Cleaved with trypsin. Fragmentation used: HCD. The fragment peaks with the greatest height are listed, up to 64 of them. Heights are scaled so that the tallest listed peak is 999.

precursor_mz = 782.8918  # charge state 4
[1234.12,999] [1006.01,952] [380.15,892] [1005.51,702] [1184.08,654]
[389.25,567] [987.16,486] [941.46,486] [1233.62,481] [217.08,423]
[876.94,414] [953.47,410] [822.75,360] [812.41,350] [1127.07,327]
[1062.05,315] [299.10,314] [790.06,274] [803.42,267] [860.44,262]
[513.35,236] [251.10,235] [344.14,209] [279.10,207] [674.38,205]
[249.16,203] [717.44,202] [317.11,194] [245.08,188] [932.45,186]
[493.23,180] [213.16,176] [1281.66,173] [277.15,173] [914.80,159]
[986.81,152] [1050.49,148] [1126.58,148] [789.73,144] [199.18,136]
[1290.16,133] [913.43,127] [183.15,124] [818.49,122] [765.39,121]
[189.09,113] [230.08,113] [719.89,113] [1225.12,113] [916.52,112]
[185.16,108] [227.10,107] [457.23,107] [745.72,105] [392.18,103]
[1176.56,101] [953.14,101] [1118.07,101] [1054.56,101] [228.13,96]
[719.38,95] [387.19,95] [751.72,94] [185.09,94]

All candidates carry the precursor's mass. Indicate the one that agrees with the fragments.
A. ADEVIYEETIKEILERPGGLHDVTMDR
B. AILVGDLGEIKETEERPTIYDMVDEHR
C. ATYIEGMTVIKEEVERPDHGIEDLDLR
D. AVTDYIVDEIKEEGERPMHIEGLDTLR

Answer: D

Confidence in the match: near certain, 99%
Interpreted peaks: 185.16 [int(IV-CO)], 189.09 [int(TD-CO)], 213.16 [int(IV)], 217.08 [int(TD)], 245.08 [int(DE)], 249.16 [int(YI-CO)], 251.10 [int(DY-CO)], 277.15 [int(YI)], 279.10 [int(DY)], 344.14 [int(VDE)], 380.15 [int(TDY)], 387.19 [b4], 389.25 [y3], 392.18 [int(DYI)], 457.23 [int(IVDE)], 493.23 [int(TDYI)], 674.38 [y6], 719.38 [y12 2+], 719.89 [y12 2+ isotope], 789.73 [y20 3+], 790.06 [y20 3+ isotope], 803.42 [y7], 812.41 [y14 2+], 822.75 [y21 3+], 860.44 [y22 3+], 876.94 [y15 2+], 914.80 [y23 3+], 916.52 [y8], 932.45 [y16-H2O 2+], 941.46 [y16 2+], 953.14 [y24 3+], 986.81 [y25 3+], 987.16 [y25 3+ isotope], 1005.51 [y17 2+], 1006.01 [y17 2+ isotope], 1062.05 [y18 2+], 1118.07 [y19-NH3 2+], 1126.58 [y19 2+], 1127.07 [y19 2+ isotope], 1184.08 [y20 2+], 1225.12 [y21-NH3 2+], 1233.62 [y21 2+], 1234.12 [y21 2+ isotope], 1281.66 [y11], 1290.16 [y22 2+]